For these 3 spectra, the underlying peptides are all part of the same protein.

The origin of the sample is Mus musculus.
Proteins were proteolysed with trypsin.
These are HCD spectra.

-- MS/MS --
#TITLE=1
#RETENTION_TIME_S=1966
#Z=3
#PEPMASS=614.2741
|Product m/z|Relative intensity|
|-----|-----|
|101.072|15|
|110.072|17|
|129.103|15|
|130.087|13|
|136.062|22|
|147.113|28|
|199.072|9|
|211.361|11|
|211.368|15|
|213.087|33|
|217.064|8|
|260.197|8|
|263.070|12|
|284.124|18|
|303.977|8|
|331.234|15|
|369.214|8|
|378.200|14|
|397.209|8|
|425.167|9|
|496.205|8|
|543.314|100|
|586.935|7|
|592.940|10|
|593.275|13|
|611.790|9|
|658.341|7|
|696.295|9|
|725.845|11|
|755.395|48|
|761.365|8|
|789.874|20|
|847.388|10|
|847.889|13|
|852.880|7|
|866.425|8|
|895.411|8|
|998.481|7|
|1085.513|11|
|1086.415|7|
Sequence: M(ox)N(deam)GALDHSDQPDPDAIK, 99%
Fragment annotation: [(101.072, "Q immonium"), (110.072, "H immonium"), (129.103, "y1-H2O"), (130.087, "y1-NH3"), (147.113, "y1"), (199.072, "b2-CH4SO"), (213.087, "internal PD"), (260.197, "y2"), (263.070, "b2"), (284.124, "internal PDA"), (331.234, "y3"), (378.200, "y7^2"), (397.209, "internal PDAI"), (425.167, "internal PDPD"), (496.205, "internal PDPDA"), (543.314, "y5"), (592.940, "precursor-CH4SO^3"), (593.275, "precursor-CH4SO^3 isotope"), (611.790, "y11^2"), (658.341, "y6"), (725.845, "y13^2"), (755.395, "y7"), (761.365, "y14^2"), (789.874, "y15^2"), (847.388, "y16^2"), (847.889, "y16^2 isotope"), (866.425, "y8-NH3"), (998.481, "y9"), (1085.513, "y10"), (1086.415, "b10")]

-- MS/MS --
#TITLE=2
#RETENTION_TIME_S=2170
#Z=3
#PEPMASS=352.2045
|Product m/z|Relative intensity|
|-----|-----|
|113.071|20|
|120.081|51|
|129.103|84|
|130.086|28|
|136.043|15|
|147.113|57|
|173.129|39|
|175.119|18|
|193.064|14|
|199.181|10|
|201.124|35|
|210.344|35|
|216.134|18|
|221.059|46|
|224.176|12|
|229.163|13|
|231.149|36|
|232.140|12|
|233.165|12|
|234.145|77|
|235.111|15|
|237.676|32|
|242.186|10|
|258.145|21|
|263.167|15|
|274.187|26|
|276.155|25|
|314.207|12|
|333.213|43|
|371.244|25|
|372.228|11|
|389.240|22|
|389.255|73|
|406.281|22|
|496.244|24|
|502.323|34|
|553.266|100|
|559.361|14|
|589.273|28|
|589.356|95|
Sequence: KLFIGM(diox)VSK, 90%
Fragment annotation: [(120.081, "F immonium"), (129.103, "y1-H2O"), (130.086, "y1-NH3"), (147.113, "y1"), (193.064, "internal GM(diox)-CO"), (216.134, "y2-H2O"), (221.059, "internal GM(diox)"), (224.176, "b2-H2O"), (234.145, "y2"), (242.186, "b2"), (333.213, "y3"), (371.244, "b3-H2O"), (372.228, "b3-NH3"), (389.255, "b3"), (496.244, "y4"), (553.266, "y5"), (559.361, "b5")]

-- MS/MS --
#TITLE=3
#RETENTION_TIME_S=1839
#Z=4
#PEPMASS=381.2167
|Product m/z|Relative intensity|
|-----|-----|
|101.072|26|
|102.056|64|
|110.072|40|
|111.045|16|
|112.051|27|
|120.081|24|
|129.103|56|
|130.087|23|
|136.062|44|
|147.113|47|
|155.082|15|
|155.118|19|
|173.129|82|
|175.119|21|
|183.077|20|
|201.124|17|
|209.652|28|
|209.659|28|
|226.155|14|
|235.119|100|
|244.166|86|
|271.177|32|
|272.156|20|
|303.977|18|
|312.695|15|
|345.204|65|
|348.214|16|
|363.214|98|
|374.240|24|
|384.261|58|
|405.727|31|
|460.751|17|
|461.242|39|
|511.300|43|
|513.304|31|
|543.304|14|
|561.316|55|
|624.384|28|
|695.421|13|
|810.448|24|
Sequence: KAALEAQN(deam)ALHNIK, 99%
Fragment annotation: [(101.072, "Q immonium"), (102.056, "E immonium"), (110.072, "H immonium"), (129.103, "y1-H2O"), (130.087, "y1-NH3"), (147.113, "y1"), (271.177, "b3"), (312.695, "y5^2"), (348.214, "y6^2"), (374.240, "y3"), (384.261, "b4"), (405.727, "y7^2"), (461.242, "y8-NH3^2"), (511.300, "y4"), (513.304, "b5"), (624.384, "y5"), (695.421, "y6"), (810.448, "y7")]

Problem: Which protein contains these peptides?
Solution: CUGBP Elav-like family member 2 (Celf2, Q9Z0H4).

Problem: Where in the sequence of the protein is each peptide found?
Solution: MNGALDHSDQPDPDAIK (25-41), KAALEAQNALHNIK (94-107), KLFIGMVSK (133-141).

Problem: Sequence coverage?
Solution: The peptides include 40 of the 508 residues of the protein (8%).